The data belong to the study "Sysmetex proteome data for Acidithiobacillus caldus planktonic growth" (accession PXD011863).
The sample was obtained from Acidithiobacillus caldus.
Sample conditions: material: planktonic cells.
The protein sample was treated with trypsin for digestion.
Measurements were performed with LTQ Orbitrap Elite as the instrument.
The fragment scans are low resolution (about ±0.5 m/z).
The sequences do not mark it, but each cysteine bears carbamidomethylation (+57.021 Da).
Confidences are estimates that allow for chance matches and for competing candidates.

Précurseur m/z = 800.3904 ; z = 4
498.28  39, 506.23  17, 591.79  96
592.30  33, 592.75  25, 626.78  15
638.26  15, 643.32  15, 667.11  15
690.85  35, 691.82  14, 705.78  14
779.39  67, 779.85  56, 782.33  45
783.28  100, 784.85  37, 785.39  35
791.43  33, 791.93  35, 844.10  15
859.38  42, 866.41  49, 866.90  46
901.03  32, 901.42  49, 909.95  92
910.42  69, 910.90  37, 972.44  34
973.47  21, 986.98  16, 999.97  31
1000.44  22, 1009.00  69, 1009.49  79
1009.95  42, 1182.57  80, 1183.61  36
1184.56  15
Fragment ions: 909.95 (b18++), 1182.57 (y10), 1009.00 (b20++ or b29+++), 866.41 (b17++), 859.38 (y7), 498.28 (b4), 784.85 (b16++), 1183.61 (y10 iso1), 791.93 (y23+++), 972.44 (y8), 1000.44 (b20-NH3++ or b20-H2O++), 973.47 (y8 iso1), 506.23 (y4), 643.32 (y5), 844.10 (y24+++), 626.78 (b12++)
Top hit: RLLDGDRGPNTGGMGAYSPTPILDTHMAER
Chance of being right: 0.90
Precursor mass error: -0.7 ppm | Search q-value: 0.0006 | From protein: Phosphoribosylamine--glycine ligase (purD, A0A1E7YZX6) | Taxon: Acidithiobacillus caldus | Observed mass: 3197.532 Da